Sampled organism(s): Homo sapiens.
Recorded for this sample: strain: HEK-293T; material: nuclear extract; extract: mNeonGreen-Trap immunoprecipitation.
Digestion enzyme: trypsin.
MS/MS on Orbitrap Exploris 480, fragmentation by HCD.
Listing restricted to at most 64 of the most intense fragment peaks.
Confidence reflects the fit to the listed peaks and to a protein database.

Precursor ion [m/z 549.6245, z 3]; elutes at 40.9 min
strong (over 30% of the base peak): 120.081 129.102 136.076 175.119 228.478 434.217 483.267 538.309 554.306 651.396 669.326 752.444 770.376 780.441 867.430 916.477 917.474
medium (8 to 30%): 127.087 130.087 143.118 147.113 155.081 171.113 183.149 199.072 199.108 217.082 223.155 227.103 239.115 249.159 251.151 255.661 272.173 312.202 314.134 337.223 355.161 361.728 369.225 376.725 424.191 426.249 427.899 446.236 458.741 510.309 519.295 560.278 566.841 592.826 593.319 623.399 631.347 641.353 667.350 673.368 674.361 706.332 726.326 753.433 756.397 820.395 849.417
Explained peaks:
- y1, 175.119
- y2, 272.173
- int(PTD), 314.134
- y3, 369.225
- y4, 426.249
- y9^2, 434.217
- y5, 483.267
- b6, 538.309
- y6, 554.306
- a7, 623.399
- b7, 651.396
- y7, 669.326
- a8, 752.444
- y8, 770.376
- b8, 780.441
- y9-18, 849.417
- y9, 867.430
Best candidate: GRGPGLLEPTDAGGPPR
ID confidence: confident
Monoisotopic mass: 1645.8536 Da; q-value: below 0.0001; From protein: Scavenger receptor class F member 2 (SCARF2, Q96GP6); Location: 750-766; Protein's organism: Homo sapiens; Stretches of unproven order: G1-L6